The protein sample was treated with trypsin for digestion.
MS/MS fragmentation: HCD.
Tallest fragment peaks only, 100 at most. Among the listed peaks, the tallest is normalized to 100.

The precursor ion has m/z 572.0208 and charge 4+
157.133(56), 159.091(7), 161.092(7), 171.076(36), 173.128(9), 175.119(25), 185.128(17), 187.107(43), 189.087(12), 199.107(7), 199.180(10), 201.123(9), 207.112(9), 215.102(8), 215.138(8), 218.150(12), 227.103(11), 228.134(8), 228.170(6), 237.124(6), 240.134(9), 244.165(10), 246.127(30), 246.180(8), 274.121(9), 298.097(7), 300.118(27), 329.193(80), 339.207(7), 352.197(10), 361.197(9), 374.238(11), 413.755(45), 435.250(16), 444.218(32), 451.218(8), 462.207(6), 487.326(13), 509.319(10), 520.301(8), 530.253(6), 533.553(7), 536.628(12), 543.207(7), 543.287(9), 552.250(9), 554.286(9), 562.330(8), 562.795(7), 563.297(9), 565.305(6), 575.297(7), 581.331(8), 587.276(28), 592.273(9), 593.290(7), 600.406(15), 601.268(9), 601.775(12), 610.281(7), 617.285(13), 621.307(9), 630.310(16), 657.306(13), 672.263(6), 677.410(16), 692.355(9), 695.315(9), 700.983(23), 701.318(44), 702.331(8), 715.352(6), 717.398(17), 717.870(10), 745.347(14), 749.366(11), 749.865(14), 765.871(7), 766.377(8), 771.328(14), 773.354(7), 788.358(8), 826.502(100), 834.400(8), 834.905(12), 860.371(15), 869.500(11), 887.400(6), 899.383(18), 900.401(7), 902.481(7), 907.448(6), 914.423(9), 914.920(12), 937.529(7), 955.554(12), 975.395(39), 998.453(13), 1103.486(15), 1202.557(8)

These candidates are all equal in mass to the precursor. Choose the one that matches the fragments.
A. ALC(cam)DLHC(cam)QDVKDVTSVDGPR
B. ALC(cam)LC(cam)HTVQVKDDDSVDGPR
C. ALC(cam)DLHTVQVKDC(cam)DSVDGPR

Choice B (ALC(cam)LC(cam)HTVQVKDDDSVDGPR). The number of matched b and y ions is 7 for A, 18 for B and 8 for C.

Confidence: very high
Fragment ions: [(329.19, "y3"), (157.13, "a2"), (701.32, "y18+++ iso1"), (975.40, "y9"), (444.22, "y4"), (175.12, "y1"), (700.98, "y18+++"), (185.13, "b2"), (630.31, "y6"), (1103.49, "y10"), (860.37, "y8"), (745.35, "y7"), (998.45, "b18-H2O++"), (657.31, "y12-NH3++"), (834.91, "y15++ iso1"), (601.78, "y11++"), (914.92, "y16++ iso1"), (552.25, "y10++"), (914.42, "y16++"), (543.29, "y5"), (1202.56, "y11"), (834.40, "y15++"), (766.38, "y14++ iso1"), (765.87, "y14++"), (715.35, "y13++")]